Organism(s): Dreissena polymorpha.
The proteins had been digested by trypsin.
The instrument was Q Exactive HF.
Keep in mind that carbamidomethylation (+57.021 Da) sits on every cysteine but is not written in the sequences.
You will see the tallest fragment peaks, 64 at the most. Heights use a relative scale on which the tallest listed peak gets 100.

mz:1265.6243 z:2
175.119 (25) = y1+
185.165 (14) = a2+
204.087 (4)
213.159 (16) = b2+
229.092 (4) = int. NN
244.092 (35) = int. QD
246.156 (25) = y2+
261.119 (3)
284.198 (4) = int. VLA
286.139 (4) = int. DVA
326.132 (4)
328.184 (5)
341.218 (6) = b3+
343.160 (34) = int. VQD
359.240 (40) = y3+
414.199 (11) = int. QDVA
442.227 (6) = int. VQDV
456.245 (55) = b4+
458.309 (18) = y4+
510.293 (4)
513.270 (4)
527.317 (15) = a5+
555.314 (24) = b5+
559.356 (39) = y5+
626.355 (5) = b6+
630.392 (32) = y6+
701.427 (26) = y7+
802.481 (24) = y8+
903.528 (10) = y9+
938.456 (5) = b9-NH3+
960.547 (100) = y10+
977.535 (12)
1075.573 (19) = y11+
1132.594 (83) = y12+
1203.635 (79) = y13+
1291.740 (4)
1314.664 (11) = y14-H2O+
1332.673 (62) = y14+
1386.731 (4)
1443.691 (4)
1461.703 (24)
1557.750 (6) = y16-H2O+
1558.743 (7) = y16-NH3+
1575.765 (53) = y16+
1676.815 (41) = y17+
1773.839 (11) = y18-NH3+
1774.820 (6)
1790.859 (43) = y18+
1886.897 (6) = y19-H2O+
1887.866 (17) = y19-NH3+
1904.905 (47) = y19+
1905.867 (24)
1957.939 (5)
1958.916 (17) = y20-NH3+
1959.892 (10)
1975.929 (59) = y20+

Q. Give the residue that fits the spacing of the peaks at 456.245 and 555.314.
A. They sit 99.069 apart, and that matches valine (V) (residue mass 99.068).

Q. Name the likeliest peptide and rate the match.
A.
#1 LVQDVANNTNEEAGDGTTAATVLAR: 0.99

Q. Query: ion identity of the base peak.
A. Peak m/z 960.547 -> y10+: the last 10 residues (GTTAATVLAR), charge 1+.

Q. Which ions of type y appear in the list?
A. y1, y2, y3, y4, y5, y6, y7, y8, y9, y10, y11, y12, y13, y14, y16, y17, y18, y19 and y20.